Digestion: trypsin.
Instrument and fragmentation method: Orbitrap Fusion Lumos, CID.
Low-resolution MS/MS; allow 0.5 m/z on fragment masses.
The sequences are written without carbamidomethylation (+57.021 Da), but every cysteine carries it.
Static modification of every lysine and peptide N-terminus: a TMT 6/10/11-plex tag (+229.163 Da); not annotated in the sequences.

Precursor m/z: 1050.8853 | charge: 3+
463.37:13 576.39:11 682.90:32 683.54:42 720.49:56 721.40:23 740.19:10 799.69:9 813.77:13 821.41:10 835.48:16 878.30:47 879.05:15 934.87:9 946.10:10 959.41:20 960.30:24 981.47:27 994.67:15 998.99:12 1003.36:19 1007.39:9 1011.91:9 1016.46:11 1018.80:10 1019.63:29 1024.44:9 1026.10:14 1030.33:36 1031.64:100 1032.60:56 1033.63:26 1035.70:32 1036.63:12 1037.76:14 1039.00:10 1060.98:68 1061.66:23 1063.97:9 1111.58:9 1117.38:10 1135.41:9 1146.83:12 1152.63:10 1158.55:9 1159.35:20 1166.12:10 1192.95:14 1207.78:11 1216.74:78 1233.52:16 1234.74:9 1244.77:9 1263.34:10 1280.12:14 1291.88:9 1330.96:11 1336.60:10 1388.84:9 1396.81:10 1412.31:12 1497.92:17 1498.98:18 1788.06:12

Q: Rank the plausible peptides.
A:
#1 VYTVEKADNFEYSDPVDGSISK [confident]

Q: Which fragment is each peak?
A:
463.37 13 y(2)+
576.39 11 y(3)+
682.90 32 b(8)++
683.54 42 n/a
720.49 56 y(5)+
721.40 23 y(5)+ 13C
740.19 10 b(9)++
799.69 9 n/a
813.77 13 b(10)++
821.41 10 b(5)+
835.48 16 y(6)+
878.30 47 b(11)++
879.05 15 n/a
934.87 9 n/a
946.10 10 n/a
959.41 20 b(12)++
960.30 24 n/a
981.47 27 n/a
994.67 15 n/a
998.99 12 n/a
1003.36 19 b(13)++
1007.39 9 n/a
1011.91 9 n/a
1016.46 11 n/a
1018.80 10 n/a
1019.63 29 n/a
1024.44 9 n/a
1026.10 14 n/a
1030.33 36 n/a
1031.64 100 y(8)+
1032.60 56 y(8)+ 13C
1033.63 26 n/a
1035.70 32 n/a
1036.63 12 n/a
1037.76 14 n/a
1039.00 10 n/a
1060.98 68 b(14)++
1061.66 23 n/a
1063.97 9 n/a
1111.58 9 n/a
1117.38 10 n/a
1135.41 9 n/a
1146.83 12 y(9)+
1152.63 10 n/a
1158.55 9 b(16)++
1159.35 20 n/a
1166.12 10 n/a
1192.95 14 n/a
1207.78 11 n/a
1216.74 78 n/a
1233.52 16 y(10)+
1234.74 9 n/a
1244.77 9 b(18)++
1263.34 10 n/a
1280.12 14 n/a
1291.88 9 n/a
1330.96 11 n/a
1336.60 10 n/a
1388.84 9 n/a
1396.81 10 y(11)+
1412.31 12 n/a
1497.92 17 n/a
1498.98 18 n/a
1788.06 12 n/a

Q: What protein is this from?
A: Phosphoglucomutase-1 (Pgm1, P38652), residues 465 to 486.